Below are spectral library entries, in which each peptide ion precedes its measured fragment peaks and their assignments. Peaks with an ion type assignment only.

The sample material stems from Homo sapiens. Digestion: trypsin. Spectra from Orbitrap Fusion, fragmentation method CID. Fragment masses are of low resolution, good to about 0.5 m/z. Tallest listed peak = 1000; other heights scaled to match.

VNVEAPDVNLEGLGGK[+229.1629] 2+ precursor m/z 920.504
peak(376.20, 32) (y(1)) / peak(433.28, 48) (y(2)) / peak(442.10, 43) (b(4)) /
peak(485.23, 48) (a(5)) / peak(490.34, 281) (y(3)) / peak(491.19, 44) (y(3) isotope) /
peak(495.27, 49) (b(5)-H2O) / peak(496.19, 67) (b(5)-NH3) / peak(513.31, 146) (b(5)) /
peak(603.52, 29) (y(4)) / peak(660.45, 207) (y(5)) / peak(661.39, 21) (y(5) isotope) /
peak(664.43, 199) (y(11)^2+) / peak(699.87, 238) (y(12)^2+) / peak(707.27, 22) (b(7)-H2O) /
peak(725.34, 22) (b(7)) / peak(764.47, 86) (y(13)^2+) / peak(771.45, 22) (y(6)-H2O) /
peak(789.54, 176) (y(6)) / peak(790.53, 27) (y(6) isotope) / peak(806.41, 34) (b(8)-H2O) /
peak(807.44, 56) (b(8)-NH3) / peak(814.02, 82) (y(14)^2+) / peak(824.45, 157) (b(8)) /
peak(902.45, 151) (y(7)) / peak(911.70, 84) (parent-H2O^2+) / peak(1016.56, 339) (y(8)) /
peak(1017.64, 39) (y(8) isotope) / peak(1034.52, 23) (b(10)-NH3) / peak(1051.59, 45) (b(10)) /
peak(1115.62, 76) (y(9)) / peak(1180.63, 140) (b(11)) / peak(1230.69, 40) (y(10)) /
peak(1327.77, 1000) (y(11)) / peak(1328.78, 220) (y(11) isotope) / peak(1332.80, 29) (b(13)-H2O) /
peak(1350.69, 122) (b(13)) / peak(1351.85, 25) (b(13) isotope) / peak(1398.76, 204) (y(12)) /
peak(1399.79, 49) (y(12) isotope) / peak(1407.61, 36) (b(14)) / peak(1527.78, 31) (y(13))
Confidence: near certain